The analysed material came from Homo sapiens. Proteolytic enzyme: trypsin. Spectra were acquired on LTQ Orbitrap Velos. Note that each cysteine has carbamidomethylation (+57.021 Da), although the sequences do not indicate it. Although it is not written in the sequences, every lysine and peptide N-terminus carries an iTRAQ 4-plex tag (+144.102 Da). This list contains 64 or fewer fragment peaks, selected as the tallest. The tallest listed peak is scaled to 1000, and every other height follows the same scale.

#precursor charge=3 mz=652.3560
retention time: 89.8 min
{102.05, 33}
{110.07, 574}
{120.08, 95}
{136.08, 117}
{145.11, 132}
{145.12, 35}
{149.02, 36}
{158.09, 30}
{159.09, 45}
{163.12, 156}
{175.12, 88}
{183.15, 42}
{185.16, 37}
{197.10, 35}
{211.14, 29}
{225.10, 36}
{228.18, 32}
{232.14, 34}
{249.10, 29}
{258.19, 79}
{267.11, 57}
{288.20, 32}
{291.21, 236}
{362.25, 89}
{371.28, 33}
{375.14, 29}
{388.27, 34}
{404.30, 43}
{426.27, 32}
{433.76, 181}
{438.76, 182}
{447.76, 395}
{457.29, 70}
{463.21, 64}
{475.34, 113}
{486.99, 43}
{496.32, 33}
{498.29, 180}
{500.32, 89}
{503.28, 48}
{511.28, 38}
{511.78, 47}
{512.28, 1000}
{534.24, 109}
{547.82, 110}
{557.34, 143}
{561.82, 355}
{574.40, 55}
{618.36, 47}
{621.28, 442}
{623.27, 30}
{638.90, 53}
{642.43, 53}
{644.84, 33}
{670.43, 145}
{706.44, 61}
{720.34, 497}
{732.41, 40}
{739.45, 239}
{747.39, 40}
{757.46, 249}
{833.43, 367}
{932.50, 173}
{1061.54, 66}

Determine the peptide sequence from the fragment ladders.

A precursor at m/z 652.3560 with charge 3+ means a neutral mass of 1954.046 Da.

Take water plus a proton (19.018) as the start and read the y series from the C-terminus:
y1 175.12: +156.10 = R
y2 232.14: +57.02 = G
y4 463.21: +231.07 = a mass that would fit A + C(+57.02)
y5 534.24: +71.03 = A
y6 621.28: +87.04 = S
y7 720.34: +99.06 = V
y8 833.43: +113.09 = L/I
y9 932.50: +99.07 = V
y10 1061.54: +129.04 = E
MH+ exceeds the last y ion by 893.51, corresponding to an open gap

Here is the b series, read from the N-terminus and starting from a proton (1.007):
b1 258.19: +257.18 = L/I with the terminal +144.10
b2 371.28: +113.09 = L/I
b3 500.32: +129.04 = E
b4 557.34: +57.02 = G
b5 670.43: +113.09 = L/I
b6 757.46: +87.03 = S

From b 757.46, y 1061.54 and the neutral mass: 137.06 = H

From these steps alone: LLEGLSHEVLVSA<gap 231.07>GR. I and L are not distinguished.

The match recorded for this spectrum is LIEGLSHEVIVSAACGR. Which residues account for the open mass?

AC[Carbamidomethyl] weighs 231.068, for the gap of 231.07.
Its calculated mass is 1954.043 Da, and the precursor gives 1954.046.

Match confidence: 99%
Assignments:
mz,ion
175.12,y(1)
232.14,y(2)
463.21,y(4)
534.24,y(5)
621.28,y(6)
720.34,y(7)
833.43,y(8)
932.50,y(9)
1061.54,y(10)
258.19,b(1)
371.28,b(2)
500.32,b(3)
557.34,b(4)
670.43,b(5)
757.46,b(6)
447.76,b(7)^2
512.28,b(8)^2
561.82,b(9)^2
618.36,b(10)^2
158.09,y(1)-NH3
375.14,y(3)-NH3
739.45,b(6)-H2O
438.76,b(7)-H2O^2
503.28,b(8)-H2O^2
642.43,a(5)
197.10,internal SH-CO
225.10,internal SH
249.10,internal HE-H2O
267.11,internal HE
102.05,immonium E
110.07,immonium H
145.11,intact tag